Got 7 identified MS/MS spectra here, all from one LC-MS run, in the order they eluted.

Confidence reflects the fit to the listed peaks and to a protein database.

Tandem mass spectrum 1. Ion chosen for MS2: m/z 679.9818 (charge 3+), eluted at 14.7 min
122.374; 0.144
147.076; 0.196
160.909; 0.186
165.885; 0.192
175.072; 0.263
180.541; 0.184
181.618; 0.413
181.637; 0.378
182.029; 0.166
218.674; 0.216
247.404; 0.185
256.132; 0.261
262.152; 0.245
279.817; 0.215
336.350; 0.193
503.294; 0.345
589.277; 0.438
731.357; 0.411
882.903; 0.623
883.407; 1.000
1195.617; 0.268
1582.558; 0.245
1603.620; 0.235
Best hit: SSVSSEHEQQQGNHQISR
Confidence: 0.90
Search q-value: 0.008
Matched peaks:
883.407 → y15^2 M+1
882.903 → y15^2
731.357 → y12^2
503.294 → y4
175.072 → b2
256.132 → b3-H2O
262.152 → y2
147.076 → a2

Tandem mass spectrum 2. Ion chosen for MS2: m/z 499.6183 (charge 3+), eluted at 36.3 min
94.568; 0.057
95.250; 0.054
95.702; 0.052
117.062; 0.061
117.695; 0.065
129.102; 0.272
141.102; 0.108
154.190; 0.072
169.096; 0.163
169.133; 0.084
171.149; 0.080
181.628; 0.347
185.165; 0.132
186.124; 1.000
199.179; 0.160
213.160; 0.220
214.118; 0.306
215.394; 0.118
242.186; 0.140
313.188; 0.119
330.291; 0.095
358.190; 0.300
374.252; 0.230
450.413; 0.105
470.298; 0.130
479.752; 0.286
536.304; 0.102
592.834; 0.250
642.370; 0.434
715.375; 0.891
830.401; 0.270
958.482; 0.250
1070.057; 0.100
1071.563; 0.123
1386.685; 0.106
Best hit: NVVLIKDPEDARK
Confidence: 0.99
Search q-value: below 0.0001
Matched peaks:
186.124 → a2
715.375 → y6
642.370 → y11^2
214.118 → b2
358.190 → y6^2
479.752 → y8^2
129.102 → y1-H2O
830.401 → y7
592.834 → y10^2
374.252 → y3
213.160 → internal-VL
242.186 → internal-IK
185.165 → internal-VL-CO
470.298 → internal-LIKD
313.188 → b3

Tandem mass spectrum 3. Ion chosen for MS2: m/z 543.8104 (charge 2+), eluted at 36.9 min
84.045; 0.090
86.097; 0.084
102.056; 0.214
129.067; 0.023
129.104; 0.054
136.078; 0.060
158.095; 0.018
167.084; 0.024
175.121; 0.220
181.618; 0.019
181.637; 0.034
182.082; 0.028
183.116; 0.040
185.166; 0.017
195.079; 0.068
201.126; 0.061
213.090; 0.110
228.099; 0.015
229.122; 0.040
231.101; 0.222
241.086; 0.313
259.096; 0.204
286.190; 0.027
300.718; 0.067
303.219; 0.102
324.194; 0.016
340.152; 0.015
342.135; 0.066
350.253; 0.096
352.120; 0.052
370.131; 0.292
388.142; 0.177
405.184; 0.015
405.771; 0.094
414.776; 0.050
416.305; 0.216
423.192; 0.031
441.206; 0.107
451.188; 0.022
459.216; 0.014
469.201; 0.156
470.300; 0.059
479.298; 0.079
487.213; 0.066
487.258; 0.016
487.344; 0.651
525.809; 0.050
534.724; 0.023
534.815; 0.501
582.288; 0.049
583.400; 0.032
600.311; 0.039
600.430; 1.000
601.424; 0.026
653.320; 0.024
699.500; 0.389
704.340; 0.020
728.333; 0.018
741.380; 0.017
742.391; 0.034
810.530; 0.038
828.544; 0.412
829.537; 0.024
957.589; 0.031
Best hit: EEEVLALKR
Confidence: 0.99
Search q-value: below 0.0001
Matched peaks:
600.430 → y5
487.344 → y4
534.815 → parent-H2O^2
828.544 → y7
699.500 → y6
241.086 → b2-H2O
370.131 → b3-H2O
231.101 → a2
175.121 → y1
416.305 → y3
102.056 → a1
259.096 → b2
388.142 → b3
469.201 → b4-H2O
303.219 → y2
350.253 → y6^2
405.771 → y7-H2O^2
84.045 → Imm-E-H2O
86.097 → Imm-L/I
479.298 → y8^2
300.718 → y5^2
487.213 → b4
201.126 → internal-EV-CO
414.776 → y7^2
582.288 → b5-H2O
229.122 → internal-EV
810.530 → y7-H2O
583.400 → y5-NH3
957.589 → y8
286.190 → y2-NH3
653.320 → b6-H2O
158.095 → y1-NH3
459.216 → a4

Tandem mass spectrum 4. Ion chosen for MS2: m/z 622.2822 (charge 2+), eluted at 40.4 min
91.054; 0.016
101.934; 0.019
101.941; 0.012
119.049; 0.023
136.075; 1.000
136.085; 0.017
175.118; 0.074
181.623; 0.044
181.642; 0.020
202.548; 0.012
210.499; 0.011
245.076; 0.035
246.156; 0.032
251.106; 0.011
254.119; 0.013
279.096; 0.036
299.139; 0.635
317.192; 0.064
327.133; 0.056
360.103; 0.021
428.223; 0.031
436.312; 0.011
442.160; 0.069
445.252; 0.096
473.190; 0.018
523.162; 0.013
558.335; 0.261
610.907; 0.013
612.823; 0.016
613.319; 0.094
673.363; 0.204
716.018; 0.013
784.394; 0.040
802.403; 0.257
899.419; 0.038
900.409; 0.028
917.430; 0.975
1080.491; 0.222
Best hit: YYDEDLQAAR
Confidence: 0.99
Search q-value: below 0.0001
Matched peaks:
136.075 → Imm-Y
917.430 → y8
299.139 → a2
558.335 → y5
802.403 → y7
1080.491 → y9
673.363 → y6
445.252 → y4
175.118 → y1
442.160 → b3
317.192 → y3
327.133 → b2
784.394 → y7-H2O
899.419 → y8-H2O
279.096 → internal-YD
245.076 → internal-DE
246.156 → y2
428.223 → y4-NH3
900.409 → y8-NH3
360.103 → internal-DED
473.190 → internal-DEDL

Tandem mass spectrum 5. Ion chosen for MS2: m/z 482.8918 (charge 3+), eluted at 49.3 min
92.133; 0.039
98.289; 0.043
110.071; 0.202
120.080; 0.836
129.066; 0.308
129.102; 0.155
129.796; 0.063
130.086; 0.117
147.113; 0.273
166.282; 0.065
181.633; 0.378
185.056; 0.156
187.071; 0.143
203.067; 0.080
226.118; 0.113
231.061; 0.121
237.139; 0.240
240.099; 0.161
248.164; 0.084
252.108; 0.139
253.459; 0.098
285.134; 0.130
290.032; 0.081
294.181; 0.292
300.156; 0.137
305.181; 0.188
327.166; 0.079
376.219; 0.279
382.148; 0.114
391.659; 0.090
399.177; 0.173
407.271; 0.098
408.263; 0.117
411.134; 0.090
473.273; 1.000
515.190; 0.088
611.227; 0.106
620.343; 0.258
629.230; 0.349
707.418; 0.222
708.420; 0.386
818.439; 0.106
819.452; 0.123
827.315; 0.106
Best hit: DDFHNPTFPAGTK
Confidence: 0.99
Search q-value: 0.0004
Matched peaks:
473.273 → y5
120.080 → Imm-F
629.230 → b5
129.066 → internal-AG
376.219 → y4
147.113 → y1
620.343 → y6
237.139 → y5^2
110.071 → Imm-H
305.181 → y3
399.177 → internal-FHN
129.102 → y1-H2O
252.108 → internal-HN
285.134 → internal-FH
231.061 → b2
130.086 → y1-NH3
226.118 → internal-PAG
818.439 → y8
611.227 → b5-H2O
515.190 → b4
248.164 → y2
203.067 → a2
327.166 → internal-PAGT

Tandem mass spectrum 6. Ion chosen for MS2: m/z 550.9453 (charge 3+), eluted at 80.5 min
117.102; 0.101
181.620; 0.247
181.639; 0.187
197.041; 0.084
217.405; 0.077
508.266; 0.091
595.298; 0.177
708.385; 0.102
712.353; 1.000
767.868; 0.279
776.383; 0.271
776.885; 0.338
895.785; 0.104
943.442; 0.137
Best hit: VQTVRDDELSWFR
Confidence: 0.90
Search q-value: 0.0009
Matched peaks:
712.353 → y11^2
776.885 → y12^2 M+1
767.868 → y12-NH3^2
776.383 → y12^2
595.298 → y4
943.442 → b8
708.385 → y5
508.266 → y3

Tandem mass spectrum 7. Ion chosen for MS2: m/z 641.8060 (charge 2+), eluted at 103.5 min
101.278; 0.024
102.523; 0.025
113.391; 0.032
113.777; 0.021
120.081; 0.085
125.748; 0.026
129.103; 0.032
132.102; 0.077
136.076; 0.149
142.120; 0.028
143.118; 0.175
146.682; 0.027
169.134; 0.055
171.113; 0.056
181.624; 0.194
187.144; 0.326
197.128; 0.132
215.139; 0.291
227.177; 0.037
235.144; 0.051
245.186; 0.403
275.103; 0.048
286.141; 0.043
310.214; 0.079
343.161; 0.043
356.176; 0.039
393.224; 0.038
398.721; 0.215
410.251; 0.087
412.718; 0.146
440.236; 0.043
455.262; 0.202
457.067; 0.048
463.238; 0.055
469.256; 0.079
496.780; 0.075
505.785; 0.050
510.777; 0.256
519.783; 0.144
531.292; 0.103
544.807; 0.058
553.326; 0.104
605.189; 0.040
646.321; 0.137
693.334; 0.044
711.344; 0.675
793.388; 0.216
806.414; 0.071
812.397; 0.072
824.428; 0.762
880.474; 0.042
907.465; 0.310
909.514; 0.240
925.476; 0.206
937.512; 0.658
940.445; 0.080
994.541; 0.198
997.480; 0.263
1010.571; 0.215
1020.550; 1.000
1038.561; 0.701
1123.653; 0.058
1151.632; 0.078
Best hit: DGLGFFDELGGR
Confidence: 0.90
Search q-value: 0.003
Matched peaks:
997.480 → y9
793.388 → y7
646.321 → y6
531.292 → y5
120.081 → Imm-F
940.445 → y8
343.161 → b4
286.141 → b3

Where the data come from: The sample was sourced from Arabidopsis thaliana. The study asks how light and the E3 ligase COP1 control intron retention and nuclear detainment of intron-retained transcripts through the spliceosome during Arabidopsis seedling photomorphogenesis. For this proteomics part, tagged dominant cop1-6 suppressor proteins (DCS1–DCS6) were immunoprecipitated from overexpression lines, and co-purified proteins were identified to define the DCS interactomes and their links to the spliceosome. Conditions of this sample: genotype: DCS1 overexpression (YFP tag); treatment: immunoprecipitation bait DCS1 (YFP tag). Enzyme: trypsin. The spectra come from Orbitrap Fusion, and fragmentation was by HCD.